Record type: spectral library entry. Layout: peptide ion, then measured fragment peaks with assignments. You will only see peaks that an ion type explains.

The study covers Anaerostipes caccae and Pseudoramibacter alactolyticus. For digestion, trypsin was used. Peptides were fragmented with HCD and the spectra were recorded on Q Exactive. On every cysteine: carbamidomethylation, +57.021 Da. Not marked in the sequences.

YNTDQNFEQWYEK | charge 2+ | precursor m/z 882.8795
129.10 | 354 = y_1-H2O+; 130.09 | 271 = y_1-NH3+; 136.08 | 999 = imm. Y; 147.11 | 264 = y_1+; 258.14 | 337 = y_2-H2O+; 261.09 | 277 = b_2-NH3+;
276.16 | 256 = y_2+; 278.11 | 530 = b_2+; 439.22 | 543 = y_3+; 625.30 | 826 = y_4+; 736.33 | 318 = y_5-NH3+; 753.36 | 358 = y_5+;
864.39 | 220 = y_6-H2O+; 1143.51 | 564 = y_8+; 1487.64 | 309 = y_11+
Probability correct: 0.99

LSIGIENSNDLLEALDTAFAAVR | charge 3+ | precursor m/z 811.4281
175.12 | 115 = y_1+; 185.13 | 75 = AL internal; 201.12 | 73 = b_2+; 229.12 | 53 = DL internal; 243.13 | 154 = IE internal; 274.19 | 96 = y_2+;
284.20 | 57 = IGI internal; 296.20 | 76 = b_3-H2O+; 345.22 | 156 = y_3+; 353.22 | 112 = b_4-H2O+; 371.23 | 92 = b_4+; 416.26 | 150 = y_4+;
484.31 | 113 = b_5+; 563.33 | 510 = y_5+; 634.37 | 279 = y_6+; 735.41 | 634 = y_7+; 832.43 | 118 = y_8-H2O+; 850.44 | 999 = y_8+;
945.51 | 64 = y_9-H2O+; 963.53 | 450 = y_9+; 1026.48 | 95 = b_10-NH3+; 1034.56 | 426 = y_10+; 1043.50 | 455 = b_10+; 1138.58 | 137 = b_11-H2O+;
1139.56 | 101 = b_11-NH3+; 1145.58 | 76 = y_11-H2O+; 1156.59 | 327 = b_11+; 1163.61 | 388 = y_11+; 1269.65 | 116 = b_12+; 1276.68 | 91 = y_12+
Probability correct: 0.99

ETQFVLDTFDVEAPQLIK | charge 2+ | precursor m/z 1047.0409
147.11 | 240 = y_1+; 169.10 | 141 = AP internal; 226.12 | 215 = PQ internal; 339.20 | 207 = PQL internal; 341.15 | 691 = b_3-H2O+; 359.16 | 411 = b_3+;
488.21 | 261 = b_4-H2O+; 506.23 | 329 = b_4+; 587.28 | 278 = b_5-H2O+; 598.39 | 999 = y_5+; 669.43 | 590 = y_6+; 798.47 | 325 = y_7+;
1159.64 | 258 = y_10+; 1260.68 | 263 = y_11+; 1375.72 | 544 = y_12+; 1488.79 | 918 = y_13+; 1587.86 | 288 = y_14+
Probability correct: 0.99